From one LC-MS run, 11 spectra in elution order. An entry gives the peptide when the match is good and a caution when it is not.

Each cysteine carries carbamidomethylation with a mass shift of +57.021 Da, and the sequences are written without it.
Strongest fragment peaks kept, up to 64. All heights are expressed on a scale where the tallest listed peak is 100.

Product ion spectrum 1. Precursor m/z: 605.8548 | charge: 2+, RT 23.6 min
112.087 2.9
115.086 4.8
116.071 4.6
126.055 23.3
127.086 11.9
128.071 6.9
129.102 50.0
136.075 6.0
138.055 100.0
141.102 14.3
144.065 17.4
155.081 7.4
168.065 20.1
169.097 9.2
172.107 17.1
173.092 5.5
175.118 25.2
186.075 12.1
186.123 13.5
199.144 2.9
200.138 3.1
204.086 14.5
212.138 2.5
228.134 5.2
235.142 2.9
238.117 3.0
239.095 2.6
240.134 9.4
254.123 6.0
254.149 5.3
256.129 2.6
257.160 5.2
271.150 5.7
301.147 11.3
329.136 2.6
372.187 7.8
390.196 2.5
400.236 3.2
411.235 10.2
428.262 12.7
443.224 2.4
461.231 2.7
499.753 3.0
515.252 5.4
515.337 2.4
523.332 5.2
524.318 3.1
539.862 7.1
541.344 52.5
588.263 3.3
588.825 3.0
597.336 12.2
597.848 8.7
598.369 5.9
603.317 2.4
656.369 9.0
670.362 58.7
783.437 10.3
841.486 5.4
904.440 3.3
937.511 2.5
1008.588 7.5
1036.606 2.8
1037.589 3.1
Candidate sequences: no reliable match

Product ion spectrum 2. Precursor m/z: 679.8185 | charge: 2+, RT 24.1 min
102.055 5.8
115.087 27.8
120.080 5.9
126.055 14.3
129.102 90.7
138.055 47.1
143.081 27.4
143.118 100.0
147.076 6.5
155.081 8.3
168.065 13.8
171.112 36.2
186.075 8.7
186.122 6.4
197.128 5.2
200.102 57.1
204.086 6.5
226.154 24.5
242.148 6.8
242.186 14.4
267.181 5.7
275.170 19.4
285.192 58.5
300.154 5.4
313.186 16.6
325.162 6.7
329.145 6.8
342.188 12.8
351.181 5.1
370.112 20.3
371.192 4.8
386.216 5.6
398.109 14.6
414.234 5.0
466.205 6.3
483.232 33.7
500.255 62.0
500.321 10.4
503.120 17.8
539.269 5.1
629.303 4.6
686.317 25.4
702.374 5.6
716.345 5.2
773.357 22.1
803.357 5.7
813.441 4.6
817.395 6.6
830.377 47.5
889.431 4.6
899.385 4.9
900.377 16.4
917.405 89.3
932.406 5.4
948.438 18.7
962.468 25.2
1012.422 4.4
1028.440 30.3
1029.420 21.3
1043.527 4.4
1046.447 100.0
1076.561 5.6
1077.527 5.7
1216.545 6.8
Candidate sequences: no confident match

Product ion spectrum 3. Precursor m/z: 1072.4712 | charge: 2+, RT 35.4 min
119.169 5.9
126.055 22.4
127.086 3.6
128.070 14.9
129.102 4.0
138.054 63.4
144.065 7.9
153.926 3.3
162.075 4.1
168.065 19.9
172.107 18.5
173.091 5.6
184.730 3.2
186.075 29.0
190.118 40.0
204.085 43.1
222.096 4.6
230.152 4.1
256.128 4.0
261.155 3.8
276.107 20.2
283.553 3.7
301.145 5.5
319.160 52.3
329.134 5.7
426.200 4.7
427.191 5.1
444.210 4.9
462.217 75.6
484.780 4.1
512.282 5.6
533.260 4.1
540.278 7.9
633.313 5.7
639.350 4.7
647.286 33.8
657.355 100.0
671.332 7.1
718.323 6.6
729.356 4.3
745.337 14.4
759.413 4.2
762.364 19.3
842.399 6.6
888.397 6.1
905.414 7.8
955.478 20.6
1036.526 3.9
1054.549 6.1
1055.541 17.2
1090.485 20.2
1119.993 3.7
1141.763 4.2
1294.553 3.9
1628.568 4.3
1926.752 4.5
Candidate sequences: none found

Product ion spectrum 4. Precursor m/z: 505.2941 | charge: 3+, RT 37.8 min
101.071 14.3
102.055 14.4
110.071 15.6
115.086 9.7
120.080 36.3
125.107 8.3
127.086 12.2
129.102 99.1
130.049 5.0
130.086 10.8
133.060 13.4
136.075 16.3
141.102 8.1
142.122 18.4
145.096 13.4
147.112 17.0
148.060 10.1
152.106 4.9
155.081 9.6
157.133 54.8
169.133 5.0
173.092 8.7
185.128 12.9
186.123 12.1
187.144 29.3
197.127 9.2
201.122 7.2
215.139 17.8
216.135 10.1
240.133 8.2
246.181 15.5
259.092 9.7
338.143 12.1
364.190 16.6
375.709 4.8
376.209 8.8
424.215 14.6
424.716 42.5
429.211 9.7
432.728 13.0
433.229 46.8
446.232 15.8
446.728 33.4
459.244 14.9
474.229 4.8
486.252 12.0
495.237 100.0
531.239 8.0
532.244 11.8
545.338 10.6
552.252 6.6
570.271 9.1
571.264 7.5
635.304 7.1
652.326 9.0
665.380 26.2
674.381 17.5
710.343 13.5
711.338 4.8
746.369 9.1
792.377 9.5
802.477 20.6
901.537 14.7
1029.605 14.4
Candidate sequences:
#1 AITAQQVKELREK, 98%
Cleavages seen: 7 of 12
Peak annotations:
  147.112 y(1)+
  545.338 y(4)+
  674.381 y(5)+
  802.477 y(6)+
  901.537 y(7)+
  1029.605 y(8)+
  665.380 y(11)++
  185.128 b(2)+
  129.102 y(1)-H2O+
  130.086 y(1)-NH3+
  157.133 a(2)+
  101.071 imm. Q
  102.055 imm. E

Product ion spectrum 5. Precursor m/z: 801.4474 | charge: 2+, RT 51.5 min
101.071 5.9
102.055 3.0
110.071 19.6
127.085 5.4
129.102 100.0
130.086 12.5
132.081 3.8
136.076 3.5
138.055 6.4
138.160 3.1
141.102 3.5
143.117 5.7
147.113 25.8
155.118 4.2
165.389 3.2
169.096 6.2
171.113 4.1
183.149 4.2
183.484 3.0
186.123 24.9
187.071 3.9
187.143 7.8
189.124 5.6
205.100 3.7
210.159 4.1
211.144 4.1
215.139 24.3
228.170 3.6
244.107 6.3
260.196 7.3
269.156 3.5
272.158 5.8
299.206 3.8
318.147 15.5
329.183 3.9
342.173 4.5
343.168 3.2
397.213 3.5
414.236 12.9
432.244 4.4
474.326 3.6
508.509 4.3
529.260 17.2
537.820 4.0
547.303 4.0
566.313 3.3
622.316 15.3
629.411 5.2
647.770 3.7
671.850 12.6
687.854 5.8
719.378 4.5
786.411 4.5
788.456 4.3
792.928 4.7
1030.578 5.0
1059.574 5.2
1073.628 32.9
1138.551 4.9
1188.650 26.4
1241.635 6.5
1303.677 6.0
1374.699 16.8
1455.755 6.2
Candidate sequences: not identified

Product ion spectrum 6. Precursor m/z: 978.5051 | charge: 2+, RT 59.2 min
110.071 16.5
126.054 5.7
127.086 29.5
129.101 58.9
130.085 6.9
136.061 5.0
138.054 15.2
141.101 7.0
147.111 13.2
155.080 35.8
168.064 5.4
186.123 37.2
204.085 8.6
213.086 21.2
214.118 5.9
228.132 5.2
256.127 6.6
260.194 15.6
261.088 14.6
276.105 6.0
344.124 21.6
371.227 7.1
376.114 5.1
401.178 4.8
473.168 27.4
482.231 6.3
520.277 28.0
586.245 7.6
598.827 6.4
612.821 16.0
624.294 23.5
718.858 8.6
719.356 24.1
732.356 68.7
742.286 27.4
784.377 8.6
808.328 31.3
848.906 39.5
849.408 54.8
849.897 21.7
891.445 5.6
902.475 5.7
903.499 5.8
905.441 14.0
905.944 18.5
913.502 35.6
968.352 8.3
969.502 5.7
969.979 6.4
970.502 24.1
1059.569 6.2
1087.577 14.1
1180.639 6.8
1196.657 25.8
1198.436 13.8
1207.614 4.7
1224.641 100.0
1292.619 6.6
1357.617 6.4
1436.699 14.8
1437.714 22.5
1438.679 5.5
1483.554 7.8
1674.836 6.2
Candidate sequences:
#1 GPKGELTRTFHPDMEIK, 90%
Cleavages seen: 7 of 16
Peak annotations:
  147.111 y(1)+
  260.194 y(2)+
  520.277 y(4)+
  732.356 y(6)+
  155.080 b(2)+
  1087.577 b(10)+
  1224.641 b(11)+
  612.821 b(11)++
  1436.699 b(13)+
  718.858 b(13)++
  784.377 b(14)++
  848.906 b(15)++
  905.441 b(16)++
  129.101 y(1)-H2O+
  130.085 y(1)-NH3+
  371.227 y(3)-H2O+
  1207.614 b(11)-NH3+
  127.086 a(2)+
  969.502 prec-H2O++
  969.979 prec-NH3++
  344.124 int(PDM)
  376.114 int(DME)
  473.168 int(PDME)
  586.245 int(PDMEI)
  110.071 imm. H
  849.408 b(15)++ isotope
  905.944 b(16)++ isotope
  1437.714 b(13)+ isotope

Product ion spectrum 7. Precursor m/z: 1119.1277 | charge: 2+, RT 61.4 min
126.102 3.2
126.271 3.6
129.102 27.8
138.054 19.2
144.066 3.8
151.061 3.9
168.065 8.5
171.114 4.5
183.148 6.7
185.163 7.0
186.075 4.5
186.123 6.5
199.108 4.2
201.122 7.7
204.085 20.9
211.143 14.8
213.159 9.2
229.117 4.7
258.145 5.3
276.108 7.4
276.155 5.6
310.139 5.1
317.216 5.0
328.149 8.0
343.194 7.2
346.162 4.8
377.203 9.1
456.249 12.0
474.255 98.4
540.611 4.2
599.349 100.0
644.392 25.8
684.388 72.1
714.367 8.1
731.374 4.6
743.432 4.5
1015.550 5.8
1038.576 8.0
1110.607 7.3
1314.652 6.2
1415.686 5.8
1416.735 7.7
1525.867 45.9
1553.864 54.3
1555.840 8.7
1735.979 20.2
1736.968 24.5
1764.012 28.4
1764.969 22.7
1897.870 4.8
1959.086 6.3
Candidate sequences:
#1 IVETAKRSGASVSGPIPLPTEK, 90%
Cleavages seen: 6 of 21
Peak annotations:
  276.155 y(2)+
  377.203 y(3)+
  474.255 y(4)+
  684.388 y(6)+
  1038.576 y(10)+
  213.159 b(2)+
  1553.864 b(16)+
  1764.012 b(18)+
  129.102 y(1)-H2O+
  258.145 y(2)-H2O+
  456.249 y(4)-H2O+
  185.163 a(2)+
  1525.867 a(16)+
  1110.607 prec-NH3++
  310.139 int(PTE-H2O)
  328.149 int(PTE)

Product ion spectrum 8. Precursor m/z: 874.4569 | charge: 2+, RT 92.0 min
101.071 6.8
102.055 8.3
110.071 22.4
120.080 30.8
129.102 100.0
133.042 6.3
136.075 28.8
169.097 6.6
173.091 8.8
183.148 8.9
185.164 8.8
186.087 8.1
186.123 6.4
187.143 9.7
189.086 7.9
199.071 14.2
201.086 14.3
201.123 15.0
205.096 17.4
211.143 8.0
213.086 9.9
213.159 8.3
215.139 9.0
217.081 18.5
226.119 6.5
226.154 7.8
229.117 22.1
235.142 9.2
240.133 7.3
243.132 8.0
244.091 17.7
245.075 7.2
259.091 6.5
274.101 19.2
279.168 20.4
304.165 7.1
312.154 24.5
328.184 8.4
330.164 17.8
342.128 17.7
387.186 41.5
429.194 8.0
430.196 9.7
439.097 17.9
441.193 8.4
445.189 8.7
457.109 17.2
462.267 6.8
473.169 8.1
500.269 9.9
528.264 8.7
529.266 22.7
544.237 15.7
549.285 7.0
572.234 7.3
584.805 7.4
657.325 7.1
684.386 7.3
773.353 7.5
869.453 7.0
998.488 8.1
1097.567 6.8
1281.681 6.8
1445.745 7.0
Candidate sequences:
#1 EARAKQAGGEVLAYVW, 90%
Cleavages seen: 7 of 15
Peak annotations:
  205.096 y(1)+
  304.165 y(2)+
  201.086 b(2)+
  869.453 b(9)+
  998.488 b(10)+
  1097.567 b(11)+
  549.285 b(11)++
  1281.681 b(13)+
  102.055 a(1)+
  173.091 a(2)+
  101.071 imm. Q
  136.075 imm. Y

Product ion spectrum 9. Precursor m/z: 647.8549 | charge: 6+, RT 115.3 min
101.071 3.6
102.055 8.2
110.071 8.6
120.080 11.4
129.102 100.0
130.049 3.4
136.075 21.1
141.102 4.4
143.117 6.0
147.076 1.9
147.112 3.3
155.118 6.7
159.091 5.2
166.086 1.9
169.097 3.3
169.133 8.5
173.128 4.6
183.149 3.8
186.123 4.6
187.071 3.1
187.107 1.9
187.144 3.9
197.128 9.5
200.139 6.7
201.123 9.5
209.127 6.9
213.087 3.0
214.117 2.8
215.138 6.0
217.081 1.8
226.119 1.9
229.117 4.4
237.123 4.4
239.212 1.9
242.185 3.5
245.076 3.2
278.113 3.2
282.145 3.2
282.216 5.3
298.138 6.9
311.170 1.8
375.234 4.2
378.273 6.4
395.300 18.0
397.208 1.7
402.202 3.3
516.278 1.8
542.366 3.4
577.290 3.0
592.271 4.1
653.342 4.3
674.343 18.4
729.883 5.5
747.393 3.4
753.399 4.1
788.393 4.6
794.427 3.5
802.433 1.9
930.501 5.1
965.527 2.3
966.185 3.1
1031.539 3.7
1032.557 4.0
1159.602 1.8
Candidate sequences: no reliable match

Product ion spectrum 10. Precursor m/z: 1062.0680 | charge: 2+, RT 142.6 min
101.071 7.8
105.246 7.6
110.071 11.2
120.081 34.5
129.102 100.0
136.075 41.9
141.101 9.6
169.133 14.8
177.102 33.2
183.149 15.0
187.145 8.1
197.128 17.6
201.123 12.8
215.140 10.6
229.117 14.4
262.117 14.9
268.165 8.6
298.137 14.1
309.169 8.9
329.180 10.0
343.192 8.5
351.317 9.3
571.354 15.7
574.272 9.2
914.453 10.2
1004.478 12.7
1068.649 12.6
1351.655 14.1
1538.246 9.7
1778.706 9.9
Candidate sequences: unidentified

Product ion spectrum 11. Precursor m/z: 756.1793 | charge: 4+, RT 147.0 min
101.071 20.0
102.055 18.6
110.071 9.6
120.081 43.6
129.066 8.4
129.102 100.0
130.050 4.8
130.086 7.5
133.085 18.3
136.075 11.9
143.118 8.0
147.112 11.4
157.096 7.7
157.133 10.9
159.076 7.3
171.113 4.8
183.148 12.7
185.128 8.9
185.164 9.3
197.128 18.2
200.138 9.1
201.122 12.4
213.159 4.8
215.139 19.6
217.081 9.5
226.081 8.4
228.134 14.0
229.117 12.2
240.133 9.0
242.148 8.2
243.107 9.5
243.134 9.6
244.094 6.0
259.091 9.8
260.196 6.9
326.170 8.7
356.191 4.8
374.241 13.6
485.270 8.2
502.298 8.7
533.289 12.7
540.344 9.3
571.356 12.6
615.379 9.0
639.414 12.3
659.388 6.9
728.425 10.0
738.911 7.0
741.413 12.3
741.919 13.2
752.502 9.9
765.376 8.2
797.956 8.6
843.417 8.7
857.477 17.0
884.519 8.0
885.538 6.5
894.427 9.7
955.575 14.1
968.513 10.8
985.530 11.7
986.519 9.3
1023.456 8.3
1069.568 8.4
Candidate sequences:
#1 LAGGKLVLSKEGAEQIISEIQNQLQNLK, 99%
Cleavages seen: 14 of 27
Peak annotations:
  147.112 y(1)+
  260.196 y(2)+
  374.241 y(3)+
  502.298 y(4)+
  615.379 y(5)+
  857.477 y(7)+
  985.530 y(8)+
  185.128 b(2)+
  242.148 b(3)+
  540.344 b(6)+
  639.414 b(7)+
  752.502 b(8)+
  741.413 b(15)++
  797.956 b(16)++
  129.102 y(1)-H2O+
  130.086 y(1)-NH3+
  485.270 y(4)-NH3+
  243.134 y(4)-NH3++
  968.513 y(8)-NH3+
  157.133 a(2)+
  356.191 int(IQN)
  101.071 imm. Q
  102.055 imm. E
  741.919 b(15)++ isotope

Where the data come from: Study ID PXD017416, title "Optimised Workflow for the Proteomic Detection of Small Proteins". The sample analysed here came from Bacillus subtilis subsp. subtilis str. 168. Protein digestion was performed with trypsin. These are HCD spectra.